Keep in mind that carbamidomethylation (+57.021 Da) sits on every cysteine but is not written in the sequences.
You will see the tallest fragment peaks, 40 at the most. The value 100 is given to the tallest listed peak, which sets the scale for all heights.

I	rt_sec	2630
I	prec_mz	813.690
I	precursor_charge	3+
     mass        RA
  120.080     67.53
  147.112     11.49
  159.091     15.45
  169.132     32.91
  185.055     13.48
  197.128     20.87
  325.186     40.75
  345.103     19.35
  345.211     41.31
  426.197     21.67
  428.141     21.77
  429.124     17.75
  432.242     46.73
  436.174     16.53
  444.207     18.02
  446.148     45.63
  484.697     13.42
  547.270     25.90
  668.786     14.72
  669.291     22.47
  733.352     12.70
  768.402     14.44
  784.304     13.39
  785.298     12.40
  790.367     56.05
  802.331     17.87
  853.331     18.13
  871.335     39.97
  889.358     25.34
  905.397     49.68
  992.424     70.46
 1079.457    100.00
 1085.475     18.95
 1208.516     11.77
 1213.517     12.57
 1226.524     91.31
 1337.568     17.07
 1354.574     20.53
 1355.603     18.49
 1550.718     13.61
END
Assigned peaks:
147.112 → y1 +K
345.211 → y3 +PT
432.242 → y4 +S
547.270 → y5 +D
733.352 → y6 +W
790.367 → y7 +G
905.397 → y8 +D
992.424 → y9 +S
1079.457 → y10 +S
1226.524 → y11 +F
1354.574 → y12 +Q
1550.718 → y14 +PV
345.103 → b3 +N[+0.9840]DN
446.148 → b4 +T
802.331 → b8
889.358 → b9 +S
1085.475 → b11 +PV
1213.517 → b12 +Q
1208.516 → y11-H2O
1337.568 → y12-NH3
668.786 → y12-H2O++
669.291 → y12-NH3++
428.141 → b4-H2O
429.124 → b4-NH3
784.304 → b8-H2O
785.298 → b8-NH3
871.335 → b9-H2O
169.132 → int. PV-CO
197.128 → int. PV
325.186 → int. PVQ
444.207 → int. PSTAS
120.080 → imm(F)
159.091 → imm(W)
Suggested sequence: N[+0.9840]DNTPSTASPVQFSSDGWDSPTK
Certainty: medium
Other possibilities: NDN[+0.9840]TPSTASPVQFSSDGWDSPTK (very low)
Localization is not certain.
From protein: Guanyl-specific ribonuclease pgl-3 (pgl-3, G5EBV6)
Species: Caenorhabditis elegans
Measured neutral mass: 2438.048 Da

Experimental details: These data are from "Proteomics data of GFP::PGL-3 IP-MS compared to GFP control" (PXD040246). Sample origin: Caenorhabditis elegans. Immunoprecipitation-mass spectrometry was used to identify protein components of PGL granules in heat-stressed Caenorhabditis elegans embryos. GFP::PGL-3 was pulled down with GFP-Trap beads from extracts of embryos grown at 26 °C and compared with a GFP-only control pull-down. Recorded for this sample: material: embryos; treatment: heat stress (26 °C); extract: GFP-Trap immunoprecipitation. Proteins were cut into peptides with trypsin. Recorded with HCD fragmentation (instrument: Orbitrap Exploris 480).